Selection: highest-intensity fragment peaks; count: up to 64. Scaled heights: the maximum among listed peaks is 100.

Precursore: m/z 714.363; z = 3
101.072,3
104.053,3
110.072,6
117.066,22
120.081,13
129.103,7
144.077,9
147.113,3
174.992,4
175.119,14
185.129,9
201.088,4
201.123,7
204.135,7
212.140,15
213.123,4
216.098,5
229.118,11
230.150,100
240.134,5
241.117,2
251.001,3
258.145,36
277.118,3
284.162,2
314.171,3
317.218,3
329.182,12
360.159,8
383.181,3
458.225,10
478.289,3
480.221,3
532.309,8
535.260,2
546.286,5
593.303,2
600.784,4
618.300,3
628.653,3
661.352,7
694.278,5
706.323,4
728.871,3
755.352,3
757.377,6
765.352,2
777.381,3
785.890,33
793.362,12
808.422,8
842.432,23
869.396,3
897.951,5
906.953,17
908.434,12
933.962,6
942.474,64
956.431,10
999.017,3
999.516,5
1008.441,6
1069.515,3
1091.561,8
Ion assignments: y1 +R = 175.119 | y3 +FR = 478.289 | y8 = 1091.561 | y8 2+ = 546.286 | y11 2+ +HLD = 728.871 | y12 2+ +G = 757.377 | y13 2+ +G = 785.890 | y14 2+ +L = 842.432 | y15 2+ +E = 906.953 | y16 2+ +A = 942.474 | y16 3+ = 628.653 | y17 2+ +L = 999.017 | b2 +(cam)-SL = 258.145 | b3 +A = 329.182 | b4 +E = 458.225 | y13-NH3 2+ = 777.381 | y15-H2O 2+ = 897.951 | y16-NH3 2+ = 933.962 | b2-H2O = 240.134 | a1 = 117.066 | a2 = 230.150 | internal LA = 185.129 | internal AE = 201.088 | internal LD-CO = 201.123 | internal LD = 229.118 | internal EF = 277.118 | internal LAE = 314.171 | imm. Q = 101.072 | imm. H = 110.072 | imm. F = 120.081 | y17 2+ 13C = 999.516
Interpretation: (cam)-SLAELGGHLDQQVEEFRR [good, 85%]
Intensity explained: 72%; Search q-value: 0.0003; Organism: Homo sapiens; Residues the ladder does not order: H8-D10, Q11-E15, F16-R17

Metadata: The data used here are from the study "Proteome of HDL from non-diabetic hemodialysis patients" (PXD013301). Species of origin: Homo sapiens. Recorded for this sample: material: HDL from plasma; clinical group: hemodialysis, non-diabetic. Peptides were produced with trypsin as the protease. Instrument of acquisition: Q Exactive.